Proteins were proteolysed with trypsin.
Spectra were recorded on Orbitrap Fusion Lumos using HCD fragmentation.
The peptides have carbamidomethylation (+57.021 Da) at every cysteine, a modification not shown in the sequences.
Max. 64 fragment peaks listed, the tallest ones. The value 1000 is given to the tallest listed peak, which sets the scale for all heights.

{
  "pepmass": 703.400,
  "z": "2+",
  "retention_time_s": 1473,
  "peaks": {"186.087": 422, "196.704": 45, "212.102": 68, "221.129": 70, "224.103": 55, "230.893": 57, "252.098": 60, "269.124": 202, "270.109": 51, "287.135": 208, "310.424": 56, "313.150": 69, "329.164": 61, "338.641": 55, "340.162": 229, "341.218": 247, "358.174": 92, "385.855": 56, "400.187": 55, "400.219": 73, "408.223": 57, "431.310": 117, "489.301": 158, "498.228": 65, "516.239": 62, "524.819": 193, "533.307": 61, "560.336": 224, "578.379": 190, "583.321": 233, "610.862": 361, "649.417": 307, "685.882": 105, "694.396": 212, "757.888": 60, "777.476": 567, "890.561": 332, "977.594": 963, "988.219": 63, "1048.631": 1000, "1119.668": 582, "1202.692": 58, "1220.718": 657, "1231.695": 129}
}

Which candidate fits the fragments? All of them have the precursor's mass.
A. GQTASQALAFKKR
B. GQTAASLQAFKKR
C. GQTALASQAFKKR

Answer: B
Matched b and y ions per candidate: 13 for A, 18 for B and 14 for C.

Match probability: 0.99
Fragment matches: 1048.631 y_9; 977.594 y_8; 1220.718 y_11; 1119.668 y_10; 777.476 y_6; 186.087 b_2; 610.862 y_11++; 890.561 y_7; 649.417 y_5; 340.162 b_4-H2O; 560.336 y_10++; 694.396 precursor-H2O++; 287.135 b_3; 269.124 b_3-H2O; 524.819 y_9++; 578.379 y_4; 489.301 y_8++; 1231.695 b_12; 431.310 y_3; 358.174 b_4; 400.219 int(ASLQ); 498.228 b_6-H2O; 516.239 b_6; 270.109 b_3-NH3